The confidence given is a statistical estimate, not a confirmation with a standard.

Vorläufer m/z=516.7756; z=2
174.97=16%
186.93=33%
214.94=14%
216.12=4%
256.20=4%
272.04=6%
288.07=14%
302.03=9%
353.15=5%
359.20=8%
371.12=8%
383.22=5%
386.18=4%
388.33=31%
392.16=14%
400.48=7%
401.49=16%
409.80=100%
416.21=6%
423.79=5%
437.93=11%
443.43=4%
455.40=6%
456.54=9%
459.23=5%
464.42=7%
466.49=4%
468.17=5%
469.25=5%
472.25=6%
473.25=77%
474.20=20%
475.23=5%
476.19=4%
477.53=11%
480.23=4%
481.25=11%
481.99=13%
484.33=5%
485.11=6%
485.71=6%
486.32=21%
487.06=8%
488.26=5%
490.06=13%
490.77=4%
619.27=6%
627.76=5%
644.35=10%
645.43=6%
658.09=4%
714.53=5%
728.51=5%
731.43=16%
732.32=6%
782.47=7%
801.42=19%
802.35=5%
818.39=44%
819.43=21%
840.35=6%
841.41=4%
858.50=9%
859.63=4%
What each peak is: 174.97 y1, 186.93 a2, 214.94 b2, 288.07 y2, 302.03 b3, 359.20 y3, 371.12 b4-H2O, 409.80 y7²⁺, 473.25 y4, 474.20 y4 M+1, 644.35 y5, 731.43 y6, 732.32 y6 M+1, 801.42 y7-NH3, 802.35 y7-NH3 M+1, 818.39 y7, 819.43 y7 M+1, 840.35 b8-H2O, 858.50 b8, 859.63 b8 M+1
Proposed peptide: DVSSK[+43.0058]NAIR
Confidence in the match: 90%
Other possibilities: n/a
Modified residues: carbamylation on K5; Mass error: +0.7 ppm; Matched intensity: 57%; Cleavages seen: 7 of 8; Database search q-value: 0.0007; Observed mass: 1031.537 Da

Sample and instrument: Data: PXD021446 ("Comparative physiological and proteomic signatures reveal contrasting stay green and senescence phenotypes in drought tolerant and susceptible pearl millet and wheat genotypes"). Species in the dataset: Triticum aestivum and [Pennisetum] glaucum subsp. monodii. Protease used: trypsin. The measurements used LTQ Orbitrap Elite as the mass spectrometer and CID for fragmentation. Low-resolution MS/MS; allow 0.5 m/z on fragment masses.